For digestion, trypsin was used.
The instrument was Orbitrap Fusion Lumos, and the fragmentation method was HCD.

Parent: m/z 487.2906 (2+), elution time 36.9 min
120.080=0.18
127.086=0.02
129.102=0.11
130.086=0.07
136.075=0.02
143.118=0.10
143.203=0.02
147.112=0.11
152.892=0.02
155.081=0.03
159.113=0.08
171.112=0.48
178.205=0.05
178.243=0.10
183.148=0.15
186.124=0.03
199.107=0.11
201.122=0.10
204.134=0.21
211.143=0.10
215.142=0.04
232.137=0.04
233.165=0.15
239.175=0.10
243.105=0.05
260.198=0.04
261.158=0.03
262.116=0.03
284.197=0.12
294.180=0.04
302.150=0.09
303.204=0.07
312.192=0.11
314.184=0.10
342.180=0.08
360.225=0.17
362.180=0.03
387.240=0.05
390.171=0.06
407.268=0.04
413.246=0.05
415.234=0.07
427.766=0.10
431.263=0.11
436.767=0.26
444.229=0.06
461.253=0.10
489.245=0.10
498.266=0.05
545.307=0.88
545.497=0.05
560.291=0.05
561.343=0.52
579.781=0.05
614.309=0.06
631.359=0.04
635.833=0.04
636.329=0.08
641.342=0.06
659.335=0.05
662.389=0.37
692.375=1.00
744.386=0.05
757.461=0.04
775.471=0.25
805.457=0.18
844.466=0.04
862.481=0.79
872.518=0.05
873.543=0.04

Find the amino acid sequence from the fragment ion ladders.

Precursor m/z 487.2906, charge 2+, neutral mass 972.567 Da.

y fragments, read from the C-terminus, starting with one water and one proton (19.018):
y1 147.112: +128.094 = K
y2 260.198: +113.086 = L/I
y3 407.268: +147.070 = F
y5 561.343: +154.075 = a gap, perhaps G + P
y6 662.389: +101.046 = T
y7 775.471: +113.082 = L/I
y8 872.518: +97.047 = P
MH+ exceeds the last y ion by 101.06, corresponding to T

b-ion ladder, read starting at the N-terminus, from a single proton (1.007):
b2 199.107: +198.100 = a gap, perhaps P + T
b3 312.192: +113.085 = L/I
b4 413.246: +101.054 = T

These steps get as far as TPLT<gap 154.075>FLK, leaving the gaps open. I and L are not distinguished.

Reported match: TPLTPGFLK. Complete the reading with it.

The gap of 154.075 is PG, calculated 154.074.
Peptide mass: 972.564 Da (calculated).

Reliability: 99%
Peak annotations:
y1 +K: 147.112
y2 +L: 260.198
y3 +F: 407.268
y5 +PG: 561.343
y6 +T: 662.389
y7 +L: 775.471
y8 +P: 872.518
y8(2+): 436.767
b2 +TP: 199.107
b3 +L: 312.192
b4 +T: 413.246
y1-H2O: 129.102
y1-NH3: 130.086
y7-H2O: 757.461
y8-H2O(2+): 427.766
b3-H2O: 294.180
a2: 171.112
a3: 284.197
internal PGF: 302.150
internal PGFL: 415.234
imm(F): 120.080